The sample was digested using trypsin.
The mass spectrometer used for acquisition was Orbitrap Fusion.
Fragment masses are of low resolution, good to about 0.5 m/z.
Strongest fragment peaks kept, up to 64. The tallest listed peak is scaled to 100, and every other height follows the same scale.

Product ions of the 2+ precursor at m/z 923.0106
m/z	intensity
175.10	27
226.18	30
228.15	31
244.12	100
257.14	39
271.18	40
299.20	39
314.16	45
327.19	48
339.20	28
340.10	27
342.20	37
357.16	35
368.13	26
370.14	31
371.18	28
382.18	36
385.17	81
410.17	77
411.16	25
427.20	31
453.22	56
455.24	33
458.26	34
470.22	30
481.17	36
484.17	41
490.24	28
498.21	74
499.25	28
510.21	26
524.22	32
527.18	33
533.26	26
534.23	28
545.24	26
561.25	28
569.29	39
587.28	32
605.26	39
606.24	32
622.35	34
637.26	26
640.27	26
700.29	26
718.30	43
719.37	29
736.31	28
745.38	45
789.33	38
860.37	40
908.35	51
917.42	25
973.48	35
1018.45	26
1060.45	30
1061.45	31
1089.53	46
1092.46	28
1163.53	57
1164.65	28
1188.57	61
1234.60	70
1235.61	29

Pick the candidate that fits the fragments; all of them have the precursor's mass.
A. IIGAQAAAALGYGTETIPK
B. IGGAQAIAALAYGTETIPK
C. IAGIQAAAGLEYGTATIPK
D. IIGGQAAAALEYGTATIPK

B - IGGAQAIAALAYGTETIPK.

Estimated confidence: 0.99
Matched peaks:
| m/z | ion |
|---|---|
| 226.18 | y2-H2O |
| 228.15 | b3 |
| 244.12 | y2 |
| 299.20 | b4 |
| 339.20 | y3-H2O |
| 357.16 | y3 |
| 410.17 | b5-NH3 |
| 411.16 | b5-NH3 M+1 |
| 427.20 | b5 |
| 458.26 | y4 |
| 470.22 | a6 |
| 481.17 | b6-NH3 |
| 490.24 | y9^2 |
| 498.21 | b6 |
| 499.25 | b6 M+1 |
| 587.28 | y5 |
| 736.31 | b9-NH3 |
| 745.38 | y7 |
| 908.35 | y8 |
| 1092.46 | y10 |
| 1163.53 | y11 |
| 1164.65 | y11 M+1 |
| 1234.60 | y12 |
| 1235.61 | y12 M+1 |